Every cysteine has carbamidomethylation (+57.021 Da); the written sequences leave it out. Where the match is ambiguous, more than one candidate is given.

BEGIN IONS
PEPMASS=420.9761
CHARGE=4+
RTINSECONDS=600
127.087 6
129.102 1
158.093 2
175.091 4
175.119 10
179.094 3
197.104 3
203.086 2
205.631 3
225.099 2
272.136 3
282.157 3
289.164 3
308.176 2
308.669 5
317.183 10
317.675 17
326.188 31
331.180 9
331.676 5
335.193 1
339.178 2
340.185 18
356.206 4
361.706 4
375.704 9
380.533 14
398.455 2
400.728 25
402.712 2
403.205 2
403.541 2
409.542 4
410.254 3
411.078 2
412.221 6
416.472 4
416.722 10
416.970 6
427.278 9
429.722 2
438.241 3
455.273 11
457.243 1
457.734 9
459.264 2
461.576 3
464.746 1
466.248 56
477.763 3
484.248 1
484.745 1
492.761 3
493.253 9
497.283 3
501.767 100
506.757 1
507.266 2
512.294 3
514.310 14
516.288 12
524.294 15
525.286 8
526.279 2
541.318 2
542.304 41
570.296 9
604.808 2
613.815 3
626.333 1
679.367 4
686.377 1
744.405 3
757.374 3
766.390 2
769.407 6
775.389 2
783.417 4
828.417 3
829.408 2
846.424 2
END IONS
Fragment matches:
  175.119 y(1)+ +R
  289.164 y(2)+ +N
  459.264 y(4)+ +GI
  516.288 y(5)+ +G
  400.728 y(8)++ +GGR(me)
  466.248 y(9)++ +M
  501.767 y(10)++ +A
  570.296 y(11)++ +H
  380.533 y(11)+++
  613.815 y(12)++ +S
  409.542 y(12)+++
  461.576 y(14)+++ +GV
  356.206 b(3)+ +QR(me)G
  455.273 b(4)+ +V
  542.304 b(5)+ +S
  679.367 b(6)+ +H
  340.185 b(6)++
  375.704 b(7)++ +A
  158.093 y(1)-NH3+
  272.136 y(2)-NH3+
  335.193 y(6)-NH3++
  783.417 y(8)-NH3+
  457.734 y(9)-NH3++
  493.253 y(10)-NH3++
  604.808 y(12)-H2O++
  282.157 b(2)-NH3+
  339.178 b(3)-NH3+
  438.241 b(4)-NH3+
  524.294 b(5)-H2O+
  331.180 b(6)-H2O++
  331.676 b(6)-NH3++
  427.278 a(4)+
  514.310 a(5)+
  416.472 parent-H2O++++
  416.722 parent-NH3++++
  175.091 AM-CO internal
  197.104 SH-CO internal
  203.086 AM internal
  225.099 SH internal
  416.970 parent-NH3++++ iso1
Proposed peptide: QR(me)GVSHAMGGR(me)GGINR (confidence 0.85)
Mods: methylation on R2 and methylation on R11; Explained intensity: 74%; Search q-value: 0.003; From protein: Nucleoprotein TPR (TPR, P12270); Position in protein: 2344-2359; Measured neutral mass: 1679.875 Da; Order taken from the database: Q1-R2, G9-R11, G13-I14

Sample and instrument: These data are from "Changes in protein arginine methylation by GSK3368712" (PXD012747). The sample material stems from Homo sapiens. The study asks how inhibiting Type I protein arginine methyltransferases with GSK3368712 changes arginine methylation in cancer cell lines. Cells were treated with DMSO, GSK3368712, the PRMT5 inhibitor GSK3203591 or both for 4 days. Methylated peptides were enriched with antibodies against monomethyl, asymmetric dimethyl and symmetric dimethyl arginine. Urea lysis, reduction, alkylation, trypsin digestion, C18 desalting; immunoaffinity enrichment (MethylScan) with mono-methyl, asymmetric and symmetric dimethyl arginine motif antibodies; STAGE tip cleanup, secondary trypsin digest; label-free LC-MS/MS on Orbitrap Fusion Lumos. Protease: trypsin. Fragmented using HCD.